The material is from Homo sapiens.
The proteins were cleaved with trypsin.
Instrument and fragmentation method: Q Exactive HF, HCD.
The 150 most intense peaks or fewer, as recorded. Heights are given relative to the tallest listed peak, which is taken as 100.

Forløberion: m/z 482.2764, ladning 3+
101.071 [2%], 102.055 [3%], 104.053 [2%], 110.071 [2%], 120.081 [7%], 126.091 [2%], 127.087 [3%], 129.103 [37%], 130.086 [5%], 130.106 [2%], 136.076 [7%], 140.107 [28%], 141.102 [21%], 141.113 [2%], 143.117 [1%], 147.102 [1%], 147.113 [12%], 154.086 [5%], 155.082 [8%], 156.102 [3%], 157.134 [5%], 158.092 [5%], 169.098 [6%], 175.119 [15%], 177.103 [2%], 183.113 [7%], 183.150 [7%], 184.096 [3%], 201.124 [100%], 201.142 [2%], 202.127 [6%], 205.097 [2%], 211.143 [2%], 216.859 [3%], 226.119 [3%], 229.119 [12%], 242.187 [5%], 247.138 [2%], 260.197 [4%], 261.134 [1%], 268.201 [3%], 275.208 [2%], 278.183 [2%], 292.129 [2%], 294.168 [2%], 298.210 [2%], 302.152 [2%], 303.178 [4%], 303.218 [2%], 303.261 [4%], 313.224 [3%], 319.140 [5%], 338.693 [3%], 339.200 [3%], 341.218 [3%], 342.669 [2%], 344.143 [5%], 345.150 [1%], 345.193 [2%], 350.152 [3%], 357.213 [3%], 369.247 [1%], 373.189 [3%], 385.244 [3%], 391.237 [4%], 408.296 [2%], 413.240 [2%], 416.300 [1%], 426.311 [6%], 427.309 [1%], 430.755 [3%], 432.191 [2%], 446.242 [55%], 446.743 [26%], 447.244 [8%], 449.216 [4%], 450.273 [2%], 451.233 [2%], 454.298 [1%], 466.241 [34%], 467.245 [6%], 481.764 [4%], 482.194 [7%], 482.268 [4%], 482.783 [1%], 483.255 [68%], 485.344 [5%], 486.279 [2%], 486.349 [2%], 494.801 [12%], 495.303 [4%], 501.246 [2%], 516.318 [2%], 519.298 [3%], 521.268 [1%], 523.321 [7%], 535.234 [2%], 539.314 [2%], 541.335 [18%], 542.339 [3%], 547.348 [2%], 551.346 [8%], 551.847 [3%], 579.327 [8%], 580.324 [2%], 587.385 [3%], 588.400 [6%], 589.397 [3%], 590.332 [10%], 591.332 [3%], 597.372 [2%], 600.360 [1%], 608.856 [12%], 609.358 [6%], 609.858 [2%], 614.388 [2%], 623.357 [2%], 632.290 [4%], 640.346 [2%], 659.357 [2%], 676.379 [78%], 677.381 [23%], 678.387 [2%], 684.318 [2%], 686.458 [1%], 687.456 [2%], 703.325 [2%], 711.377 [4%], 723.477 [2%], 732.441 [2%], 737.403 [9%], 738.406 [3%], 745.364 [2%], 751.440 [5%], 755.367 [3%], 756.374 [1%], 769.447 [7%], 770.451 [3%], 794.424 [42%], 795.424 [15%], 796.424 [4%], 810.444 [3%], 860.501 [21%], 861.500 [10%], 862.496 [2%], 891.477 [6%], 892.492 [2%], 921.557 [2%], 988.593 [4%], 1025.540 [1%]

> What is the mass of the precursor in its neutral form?
It is 1443.807 Da, since (m/z − 1.00728) × 3 gives that value.

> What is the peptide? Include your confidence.
DLDLKK(+56.03)PIYQR (0.90)

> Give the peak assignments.
175.119 y_1 | 303.178 y_2 | 466.241 y_3 | 579.327 y_4 | 676.379 y_5 | 338.693 y_5++ | 860.501 y_6 | 430.755 y_6++ | 988.593 y_7 | 494.801 y_7++ | 551.346 y_8++ | 608.856 y_9++ | 229.119 b_2 | 344.143 b_3 | 769.447 b_6 | 158.092 y_1-NH3 | 449.216 y_3-NH3 | 659.357 y_5-NH3 | 751.440 b_6-H2O | 201.124 a_2 | 183.150 internal PI-CO | 211.143 internal PI | 242.187 internal LK | 292.129 internal YQ | 313.224 internal KK(+56.03) | 357.213 internal DLK | 426.311 internal LKK(+56.03) | 541.335 internal DLKK(+56.03) | 101.071 imm(Q) | 136.076 imm(Y) | 202.127 a_2 isotope | 345.150 b_3 isotope | 467.245 y_3 isotope | 495.303 y_7++ isotope | 542.339 internal DLKK(+56.03) isotope | 551.847 y_8++ isotope | 609.358 y_9++ isotope | 609.858 y_9++ 2nd isotope | 677.381 y_5 isotope | 678.387 y_5 2nd isotope | 770.451 b_6 isotope | 861.500 y_6 isotope | 862.496 y_6 2nd isotope